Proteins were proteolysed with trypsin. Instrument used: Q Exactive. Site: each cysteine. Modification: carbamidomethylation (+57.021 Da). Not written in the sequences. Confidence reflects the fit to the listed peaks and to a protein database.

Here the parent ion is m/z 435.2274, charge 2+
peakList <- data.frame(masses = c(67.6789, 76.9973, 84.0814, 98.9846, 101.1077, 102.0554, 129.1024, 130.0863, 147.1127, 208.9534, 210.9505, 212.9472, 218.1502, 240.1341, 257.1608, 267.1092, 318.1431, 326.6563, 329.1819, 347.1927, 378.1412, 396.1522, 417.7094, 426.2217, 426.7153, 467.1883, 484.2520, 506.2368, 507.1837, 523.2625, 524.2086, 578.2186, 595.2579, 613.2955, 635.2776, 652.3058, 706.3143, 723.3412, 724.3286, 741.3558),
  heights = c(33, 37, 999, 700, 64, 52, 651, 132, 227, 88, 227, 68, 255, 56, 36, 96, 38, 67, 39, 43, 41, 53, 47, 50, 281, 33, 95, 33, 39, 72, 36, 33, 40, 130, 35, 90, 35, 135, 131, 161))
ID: KQEHEAK
Probability: 99%
Molecular formula: C36H60N12O13
Precursor error: -0.0 ppm
Cleavages seen: 6 of 6
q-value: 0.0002
Observed mass: 868.440 Da
Identified fragments: K-17 immonium at 84.0814 | a1 at 101.1077 | E immonium at 102.0554 | y1-18 at 129.1024 | y1-17 at 130.0863 | y1 at 147.1127 | y2 at 218.1502 | b2-17 at 240.1341 | b2 at 257.1608 | EH internal at 267.1092 | b5-17(2+) at 318.1431 | b5(2+) at 326.6563 | y3-18 at 329.1819 | y3 at 347.1927 | EHE-18 internal at 378.1412 | EHE internal at 396.1522 | prec-18(2+) at 426.2217 | prec-17(2+) at 426.7153 | EHEA internal at 467.1883 | y4 at 484.2520 | b4-17 at 506.2368 | b4 at 523.2625 | QEHE internal at 524.2086 | y5 at 613.2955 | b5-17 at 635.2776 | b5 at 652.3058 | b6-17 at 706.3143 | b6 at 723.3412 | y6-17 at 724.3286 | y6 at 741.3558